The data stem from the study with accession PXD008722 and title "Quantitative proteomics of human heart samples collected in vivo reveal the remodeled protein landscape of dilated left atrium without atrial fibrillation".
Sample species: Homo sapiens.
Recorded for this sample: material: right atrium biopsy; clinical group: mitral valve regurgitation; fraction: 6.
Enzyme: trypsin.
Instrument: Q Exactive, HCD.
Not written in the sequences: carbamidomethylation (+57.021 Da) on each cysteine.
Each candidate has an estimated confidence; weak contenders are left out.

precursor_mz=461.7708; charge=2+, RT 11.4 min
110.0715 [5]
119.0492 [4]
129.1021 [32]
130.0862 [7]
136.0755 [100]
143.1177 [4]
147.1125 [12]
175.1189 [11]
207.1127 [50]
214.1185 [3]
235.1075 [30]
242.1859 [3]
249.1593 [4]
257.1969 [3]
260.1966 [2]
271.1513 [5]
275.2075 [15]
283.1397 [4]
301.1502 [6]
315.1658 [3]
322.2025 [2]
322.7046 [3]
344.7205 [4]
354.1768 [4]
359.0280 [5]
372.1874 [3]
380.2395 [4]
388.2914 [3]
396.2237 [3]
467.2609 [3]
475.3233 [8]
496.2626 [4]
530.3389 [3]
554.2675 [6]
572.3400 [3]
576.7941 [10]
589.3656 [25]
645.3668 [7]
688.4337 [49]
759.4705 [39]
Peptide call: YAVNSIKK, very strong
Modifications: none
Chemical formula: C42H71N11O12
Precursor error: -1.4 ppm
Backbone bonds with an ion: 7 of 7
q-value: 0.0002
Taxon: Homo sapiens
Order not fixed by the main ion series: none
Matched peaks:
mz,ion
129.1021,y1-H2O
130.0862,y1-NH3
136.0755,Y immonium
147.1125,y1
207.1127,a2
214.1185,internal VN
235.1075,b2
242.1859,internal IK
257.1969,y2-H2O
275.2075,y2
283.1397,internal VNS-H2O
301.1502,internal VNS
315.1658,internal NSI
344.7205,y6^2
372.1874,internal AVNS
380.2395,y7^2
388.2914,y3
475.3233,y4
572.3400,y5-NH3
589.3656,y5
688.4337,y6
759.4705,y7